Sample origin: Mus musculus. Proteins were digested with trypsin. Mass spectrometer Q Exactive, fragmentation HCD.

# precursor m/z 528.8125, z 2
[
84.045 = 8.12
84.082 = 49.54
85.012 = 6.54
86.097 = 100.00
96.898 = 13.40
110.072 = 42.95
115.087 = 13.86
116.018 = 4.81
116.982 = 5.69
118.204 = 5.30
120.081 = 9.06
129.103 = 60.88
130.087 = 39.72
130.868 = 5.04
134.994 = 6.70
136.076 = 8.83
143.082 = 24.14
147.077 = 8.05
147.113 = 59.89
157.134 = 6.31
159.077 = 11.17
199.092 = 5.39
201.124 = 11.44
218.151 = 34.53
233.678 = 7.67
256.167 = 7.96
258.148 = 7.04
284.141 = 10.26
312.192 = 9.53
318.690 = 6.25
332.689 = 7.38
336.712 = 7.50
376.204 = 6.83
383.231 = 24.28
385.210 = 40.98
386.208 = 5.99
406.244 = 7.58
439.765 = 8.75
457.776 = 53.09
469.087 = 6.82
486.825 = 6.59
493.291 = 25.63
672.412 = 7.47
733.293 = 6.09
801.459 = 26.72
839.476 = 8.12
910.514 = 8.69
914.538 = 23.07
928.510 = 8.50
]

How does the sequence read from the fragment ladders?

The neutral mass of the precursor (m/z 528.8125, 2+) is 1055.610 Da.

The y series goes from the C-terminus, and its starting value is water plus a proton (19.018):
y1 147.113: +128.095 = K
y2 218.151: +71.038 = A
y 672.412: +454.261 = residues left unassigned
y 801.459: +129.047 = E
y 914.538: +113.079 = L/I
Between the last y ion and the whole peptide (MH+): 142.08 = tentatively A + A

b ladder, read from the N-terminal end, beginning with a proton (1.007):
b2 143.082: +142.075 = tentatively A + A
b3 256.167: +113.085 = L/I
b4 385.210: +129.043 = E
b 839.476: +454.266 = residues left unassigned
b 910.514: +71.038 = A
Gap between the last b ion and the whole peptide (MH+, less water): 128.09 = K

What the steps support is <gap 142.075>LE<gap 454.266>AK; they leave the rest open. Mass does not tell L from I, so L stands for either.

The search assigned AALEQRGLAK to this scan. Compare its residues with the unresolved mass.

142.075: AA, 142.074 by calculation
454.266: QRGL, 454.265 by calculation
The peptide's calculated mass is 1055.609 Da.

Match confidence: confident, 99%
Fragment matches: 84.05 [imm. E-H2O]; 84.08 [imm. K-NH3]; 86.10 [imm. L/I]; 115.09 [a_2]; 129.10 [y_1-H2O]; 130.09 [y_1-NH3]; 143.08 [b_2]; 147.11 [y_1]; 201.12 [y_2-NH3]; 218.15 [y_2]; 256.17 [b_3]; 336.71 [y_6++]; 385.21 [b_4]; 457.78 [y_8++]; 493.29 [y_9++]; 672.41 [y_6]; 801.46 [y_7]; 839.48 [b_8]; 910.51 [b_9]; 914.54 [y_8]